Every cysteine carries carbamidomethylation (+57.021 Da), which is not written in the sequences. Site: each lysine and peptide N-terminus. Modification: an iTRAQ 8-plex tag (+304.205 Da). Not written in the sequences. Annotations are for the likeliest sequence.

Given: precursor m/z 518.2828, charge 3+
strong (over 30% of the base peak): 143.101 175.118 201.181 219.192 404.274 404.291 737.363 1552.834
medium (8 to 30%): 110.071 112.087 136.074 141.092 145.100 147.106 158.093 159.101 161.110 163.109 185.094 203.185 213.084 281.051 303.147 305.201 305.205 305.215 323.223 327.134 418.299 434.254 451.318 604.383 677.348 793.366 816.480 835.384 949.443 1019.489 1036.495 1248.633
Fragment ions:
- y1, 175.118
- y5, 737.363
- y7, 949.443
- y8, 1036.495
- b1, 404.274
- b3, 604.383
- b5, 816.480
- y1-17, 158.093
- y6-17, 835.384
- precursor, 1552.834
- imm(R-17), 112.087
- imm(Y), 136.074
Proposed peptide: VLSPDNEYRR (secure)
Mods: only the fixed ones | Calculated monoisotopic mass: 1551.8312 Da | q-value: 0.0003

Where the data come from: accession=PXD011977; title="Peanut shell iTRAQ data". Organism: Arachis hypogaea. Sample conditions: run type: fraction series; material: shell; extract: high-pH reversed-phase peptide fraction; itraq channels: mixed treatment conditions. Cleavage enzyme: trypsin. Source instrument: TripleTOF 5600.